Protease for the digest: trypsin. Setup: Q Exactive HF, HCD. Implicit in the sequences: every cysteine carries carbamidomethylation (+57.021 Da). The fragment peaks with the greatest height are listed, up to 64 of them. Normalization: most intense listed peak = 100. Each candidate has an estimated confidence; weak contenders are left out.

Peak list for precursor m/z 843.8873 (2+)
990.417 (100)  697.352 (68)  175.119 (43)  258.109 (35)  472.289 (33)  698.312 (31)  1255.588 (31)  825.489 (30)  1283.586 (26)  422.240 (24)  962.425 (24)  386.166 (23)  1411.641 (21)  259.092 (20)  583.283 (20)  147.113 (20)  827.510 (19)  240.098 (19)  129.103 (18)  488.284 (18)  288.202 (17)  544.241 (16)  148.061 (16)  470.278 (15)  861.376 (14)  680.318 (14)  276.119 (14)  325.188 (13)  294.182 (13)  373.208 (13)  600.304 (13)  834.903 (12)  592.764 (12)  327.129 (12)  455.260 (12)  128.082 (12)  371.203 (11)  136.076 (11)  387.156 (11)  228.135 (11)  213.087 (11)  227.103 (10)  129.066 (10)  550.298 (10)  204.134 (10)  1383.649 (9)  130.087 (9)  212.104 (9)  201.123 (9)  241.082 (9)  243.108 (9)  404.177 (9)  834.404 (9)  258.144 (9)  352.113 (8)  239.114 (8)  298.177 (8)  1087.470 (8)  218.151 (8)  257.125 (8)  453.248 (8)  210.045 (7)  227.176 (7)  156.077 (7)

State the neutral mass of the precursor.
1685.760 Da, the result of (m/z minus 1.00728) times 2.

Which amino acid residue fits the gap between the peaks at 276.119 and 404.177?
That is a gap of 128.058, so it matches glutamine (Q) (residue mass 128.059).

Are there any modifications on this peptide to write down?
Nope.

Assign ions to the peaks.
- 148.061: y_1 +E
- 276.119: y_2 +Q
- 404.177: y_3 +Q
- 600.304: y_5 +PV
- 697.352: y_6 +P
- 371.203: b_3 +VDR
- 583.283: b_5 +PD
- 698.312: b_6 +D
- 861.376: b_7 +Y
- 990.417: b_8 +E
- 1087.470: b_9 +P
- 544.241: b_9++
- 592.764: b_10++ +P
- 1283.586: b_11 +V
- 1411.641: b_12 +Q
- 258.109: y_2-H2O
- 259.092: y_2-NH3
- 386.166: y_3-H2O
- 387.156: y_3-NH3
- 680.318: y_6-NH3
- 962.425: a_8
- 1255.588: a_11
- 1383.649: a_12
- 213.087: internal-PD
- 227.103: internal-EP
- 228.135: internal-VQ
- 257.125: internal-QQ
- 294.182: internal-PPV
- 325.188: internal-PVQ
- 422.240: internal-PPVQ
- 453.248: internal-PVQQ
- 550.298: internal-PPVQQ
- 136.076: immonium Y

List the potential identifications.
1) VDRPDDYEPPVQQE (confidence 99%)